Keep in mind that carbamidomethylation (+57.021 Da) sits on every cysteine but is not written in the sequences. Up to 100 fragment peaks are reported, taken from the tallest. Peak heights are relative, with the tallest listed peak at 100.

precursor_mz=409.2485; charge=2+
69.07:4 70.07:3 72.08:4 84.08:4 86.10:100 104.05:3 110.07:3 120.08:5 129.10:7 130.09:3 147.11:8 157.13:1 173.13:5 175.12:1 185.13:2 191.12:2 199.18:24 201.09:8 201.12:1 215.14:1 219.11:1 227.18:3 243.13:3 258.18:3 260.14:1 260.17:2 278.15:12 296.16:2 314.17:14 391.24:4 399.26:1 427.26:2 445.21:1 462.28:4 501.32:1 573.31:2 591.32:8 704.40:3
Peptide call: IIEALMK, probability 99%
Molecular formula: C37H68N8O10S | Precursor error: +5.5 ppm | Share of listed intensity explained: 86% | Source protein: PTS EIIA type-2 domain-containing protein (ptsN_3, A0A2C9CFF5) | Protein's organism: Kuenenia stuttgartiensis | Measured neutral mass: 816.482 Da
What each peak is:
- y1, 147.11
- y2, 278.15
- y3, 391.24
- y4, 462.28
- y5, 591.32
- y5(2+), 296.16
- y6, 704.40
- b2, 227.18
- b4, 427.26
- y1-H2O, 129.10
- y1-NH3, 130.09
- y2-H2O, 260.14
- y5-H2O, 573.31
- a2, 199.18
- a4, 399.26
- internal AL-CO, 157.13
- internal AL, 185.13
- internal EA, 201.09
- internal IE-CO, 215.14
- internal IE, 243.13
- internal IEA, 314.17
- internal EALM, 445.21
- K-NH3 immonium, 84.08
- L/I immonium, 86.10
- M immonium, 104.05

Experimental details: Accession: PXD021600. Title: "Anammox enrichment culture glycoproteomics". The study's record names Candidatus Kuenenia stuttgartensis and Candidatus Brocadia sapporoensis. Sample conditions: material: enrichment culture biomass. Protein cleavage by trypsin. Setup: Q Exactive, HCD.